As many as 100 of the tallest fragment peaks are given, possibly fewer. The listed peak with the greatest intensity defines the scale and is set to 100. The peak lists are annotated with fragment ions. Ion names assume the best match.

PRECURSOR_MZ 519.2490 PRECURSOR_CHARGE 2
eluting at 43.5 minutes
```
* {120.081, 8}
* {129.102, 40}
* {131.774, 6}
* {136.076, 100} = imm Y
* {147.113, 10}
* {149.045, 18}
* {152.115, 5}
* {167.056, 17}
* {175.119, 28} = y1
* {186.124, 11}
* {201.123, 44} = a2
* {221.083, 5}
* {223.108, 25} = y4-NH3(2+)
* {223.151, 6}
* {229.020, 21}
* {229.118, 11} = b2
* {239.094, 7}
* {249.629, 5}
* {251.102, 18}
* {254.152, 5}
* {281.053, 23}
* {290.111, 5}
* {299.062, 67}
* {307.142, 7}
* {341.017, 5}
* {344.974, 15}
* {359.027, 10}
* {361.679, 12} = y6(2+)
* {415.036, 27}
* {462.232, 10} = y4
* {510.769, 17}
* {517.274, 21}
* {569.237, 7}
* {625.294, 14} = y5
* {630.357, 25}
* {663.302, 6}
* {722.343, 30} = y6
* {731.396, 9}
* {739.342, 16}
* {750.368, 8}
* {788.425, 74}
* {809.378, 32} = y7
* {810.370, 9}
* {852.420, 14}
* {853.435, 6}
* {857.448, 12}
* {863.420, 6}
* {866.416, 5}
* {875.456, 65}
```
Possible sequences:
1. DISPYDATR: firm, 99%
Modified residues: none
Elemental formula: C44H68N12O17
Calculated monoisotopic mass: 1036.4825 Da
Bonds covered: 5 of 8
Source protein: Tyrosine-protein phosphatase non-receptor type 4 (PTPN4, P29074)
Order taken from the database: D1-I2, D6-T8
Apparently also in the isolation window: YSGTLNLDR/2 at m/z 519.76, with b2 251.102, y4 517.274, y5 630.357, y7 788.425, y8 875.456

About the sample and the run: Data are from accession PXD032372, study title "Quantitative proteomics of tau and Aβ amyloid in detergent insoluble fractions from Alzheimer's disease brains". Species sampled: Homo sapiens. Experimental condition: material: frontal cortex; clinical group: Alzheimer's disease. Peptides were generated by digestion with trypsin. Instrument = Orbitrap Eclipse; fragmentation = HCD.